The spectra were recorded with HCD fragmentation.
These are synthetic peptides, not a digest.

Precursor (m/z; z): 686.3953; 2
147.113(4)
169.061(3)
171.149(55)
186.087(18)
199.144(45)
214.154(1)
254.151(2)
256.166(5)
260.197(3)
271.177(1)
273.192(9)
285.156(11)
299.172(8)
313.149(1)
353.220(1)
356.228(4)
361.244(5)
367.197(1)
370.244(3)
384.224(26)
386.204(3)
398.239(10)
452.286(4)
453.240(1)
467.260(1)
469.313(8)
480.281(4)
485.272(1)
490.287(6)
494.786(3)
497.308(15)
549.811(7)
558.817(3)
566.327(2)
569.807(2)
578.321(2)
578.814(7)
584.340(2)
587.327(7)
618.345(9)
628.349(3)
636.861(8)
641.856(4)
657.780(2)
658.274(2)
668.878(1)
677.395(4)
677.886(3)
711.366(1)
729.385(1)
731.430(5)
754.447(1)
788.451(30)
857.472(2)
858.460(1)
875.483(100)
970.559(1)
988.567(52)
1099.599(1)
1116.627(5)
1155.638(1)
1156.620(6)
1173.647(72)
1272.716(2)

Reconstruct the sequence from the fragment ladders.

Precursor: m/z 686.3953; charge: 2+; neutral mass: 1370.776 Da.

Reading the y ions from the C-terminus, with water plus a proton (19.018) as the start:
y1 147.113: +128.095 = K
y2 260.197: +113.084 = L/I
y3 361.244: +101.047 = T
y4 490.287: +129.043 = E
y5 618.345: +128.058 = Q
y6 731.430: +113.085 = L/I
y7 788.451: +57.021 = G
y8 875.483: +87.032 = S
y9 988.567: +113.084 = L/I
y10 1116.627: +128.060 = Q
y11 1173.647: +57.020 = G
y12 1272.716: +99.069 = V
MH+ minus the last y ion: 99.07 = V

b ladder as read from the N-terminus, with a proton (1.007) as the base:
b2 199.144: +198.137 = perhaps V + V
b3 256.166: +57.022 = G
b4 384.224: +128.058 = Q
b5 497.308: +113.084 = L/I
b6 584.340: +87.032 = S
b8 754.447: +170.107 = a gap, perhaps A + V, or G + L/I

Peptide: VVGQISGLQETLK | calculated mass: 1370.777 Da. These steps cannot tell L from I.

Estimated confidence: 99%
Annotation: 147.113 is y1, 171.149 is a2, 186.087 is int. GQ, 199.144 is b2, 256.166 is b3, 260.197 is y2, 285.156 is int. VGQ, 299.172 is int. GQI, 356.228 is a4, 361.244 is y3, 367.197 is b4-17, 384.224 is b4, 386.204 is int. GQIS, 398.239 is int. VGQI, 469.313 is a5, 480.281 is b5-17, 490.287 is y4, 494.786 is y9^2, 497.308 is b5, 549.811 is y10-18^2, 558.817 is y10^2, 566.327 is b6-18, 578.321 is y11-18^2, 578.814 is y11-17^2, 584.340 is b6, 587.327 is y11^2, 618.345 is y5, 628.349 is y12-17^2, 636.861 is y12^2, 677.395 is parent-18^2, 677.886 is parent-17^2, 731.430 is y6, 754.447 is b8, 788.451 is y7, 857.472 is y8-18, 858.460 is y8-17, 875.483 is y8, 970.559 is y9-18, 988.567 is y9, 1099.599 is y10-17, 1116.627 is y10, 1155.638 is y11-18, 1156.620 is y11-17, 1173.647 is y11, 1272.716 is y12